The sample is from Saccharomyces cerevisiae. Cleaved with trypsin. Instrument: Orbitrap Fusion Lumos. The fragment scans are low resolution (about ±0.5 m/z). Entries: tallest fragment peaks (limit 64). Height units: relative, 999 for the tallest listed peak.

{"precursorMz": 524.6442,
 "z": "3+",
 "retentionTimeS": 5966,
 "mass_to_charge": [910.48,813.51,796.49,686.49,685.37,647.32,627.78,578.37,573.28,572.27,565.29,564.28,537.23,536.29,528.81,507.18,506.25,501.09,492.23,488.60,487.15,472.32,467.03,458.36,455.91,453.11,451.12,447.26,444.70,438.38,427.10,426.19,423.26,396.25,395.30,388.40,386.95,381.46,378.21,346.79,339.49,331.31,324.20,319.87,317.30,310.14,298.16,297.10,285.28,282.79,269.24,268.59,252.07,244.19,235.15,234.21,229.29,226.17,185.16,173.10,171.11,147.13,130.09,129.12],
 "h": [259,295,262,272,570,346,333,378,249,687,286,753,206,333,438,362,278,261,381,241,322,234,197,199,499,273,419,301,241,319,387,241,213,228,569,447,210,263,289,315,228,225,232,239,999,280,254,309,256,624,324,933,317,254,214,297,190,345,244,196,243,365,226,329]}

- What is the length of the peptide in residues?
  The peptide has 14 residues.

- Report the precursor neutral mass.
  Neutral mass = 3 × (m/z − 1.00728) = 1570.911 Da.

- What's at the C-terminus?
  Lysine (K).

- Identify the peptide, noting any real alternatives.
  RKPS(ph)LPQLALAGLK [very high]

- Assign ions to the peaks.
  {"317.30": "y3+", "564.28": "b5-H3PO4+", "572.27": "y6+", "282.79": "b5-H3PO4++", "685.37": "y7+", "395.30": "b7-H3PO4++", "455.91": "y9++", "388.40": "y4+", "492.23": "precursor-H3PO4+++", "147.13": "y1+", "226.17": "b4-H3PO4++", "536.29": "b9++", "129.12": "a1+ or y1-H2O+", "438.38": "b12+++", "813.51": "y8+", "565.29": "b5-H3PO4+ isotope", "686.49": "y7+ isotope", "501.09": "b8++ or y5+", "910.48": "y9+", "285.28": "b2+", "573.28": "y6+ isotope", "444.70": "b7++", "331.31": "b6-H3PO4++"}

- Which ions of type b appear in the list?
  b2, b7, b9 and b12.

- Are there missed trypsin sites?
  Missed cleavages: 1; C-terminal to R1.

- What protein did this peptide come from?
  RHO1 GDP-GTP exchange protein 2 (ROM2, P51862), residues 190 to 203.

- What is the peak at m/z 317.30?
  m/z 317.30 = y3+; the last 3 residues (GLK), charge 1+.